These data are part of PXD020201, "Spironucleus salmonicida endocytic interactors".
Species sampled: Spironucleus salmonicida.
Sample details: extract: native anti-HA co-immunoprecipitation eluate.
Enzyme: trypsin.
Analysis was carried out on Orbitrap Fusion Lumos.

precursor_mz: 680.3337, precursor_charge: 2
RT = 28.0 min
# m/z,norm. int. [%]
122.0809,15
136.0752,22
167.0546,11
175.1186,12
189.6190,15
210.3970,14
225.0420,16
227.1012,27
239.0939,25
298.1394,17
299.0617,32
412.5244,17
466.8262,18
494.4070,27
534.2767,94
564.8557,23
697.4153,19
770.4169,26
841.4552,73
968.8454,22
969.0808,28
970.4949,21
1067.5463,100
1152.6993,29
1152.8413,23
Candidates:
  YEPEAYTAFIR (very high)
Modifications: none; Monoisotopic mass: 1358.6507 Da; Precursor mass error: +1.6 ppm; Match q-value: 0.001; Species: Spironucleus salmonicida; Precursor neutral mass: 1358.653 Da; Residues whose order the peaks leave open: Y1-E2, Y6-I10
Peak assignments: 175.1186 [y_1], 770.4169 [y_6], 841.4552 [y_7], 970.4949 [y_8], 1067.5463 [y_9], 534.2767 [y_9(2+)], 227.1012 [int(EP)], 298.1394 [int(PEA)], 136.0752 [imm Y]